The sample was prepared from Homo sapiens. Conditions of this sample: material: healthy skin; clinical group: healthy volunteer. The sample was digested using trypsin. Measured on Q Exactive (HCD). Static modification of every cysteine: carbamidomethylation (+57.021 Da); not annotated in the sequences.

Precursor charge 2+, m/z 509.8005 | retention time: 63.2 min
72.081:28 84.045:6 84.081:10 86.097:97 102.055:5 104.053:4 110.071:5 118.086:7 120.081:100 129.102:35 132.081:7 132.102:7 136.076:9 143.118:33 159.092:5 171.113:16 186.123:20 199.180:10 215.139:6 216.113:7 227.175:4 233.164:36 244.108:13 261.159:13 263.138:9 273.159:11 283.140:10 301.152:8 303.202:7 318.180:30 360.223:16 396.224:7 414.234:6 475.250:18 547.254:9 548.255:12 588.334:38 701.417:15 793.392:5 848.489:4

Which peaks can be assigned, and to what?
  118.086 y1
  303.202 y3
  360.223 y4
  475.250 y5
  588.334 y6
  701.417 y7
  848.489 y8
  171.113 b2
  318.180 b3
  414.234 b8-17^2
  143.118 a2
  186.123 int. GK
  199.180 int. II-28
  227.175 int. II
  233.164 int. LF-28
  261.159 int. LF
  301.152 int. DGK
  72.081 V immonium
  84.081 K-17 immonium
  86.097 L/I immonium
  120.081 F immonium

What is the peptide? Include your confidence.
GLFIIDGKGV
Match confidence: 99%

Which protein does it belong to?
Peroxiredoxin-2 (PRDX2, P32119), residues 128 to 137.

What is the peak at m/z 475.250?
m/z 475.250, ion y5, the last 5 residues (DGKGV), charge 1+.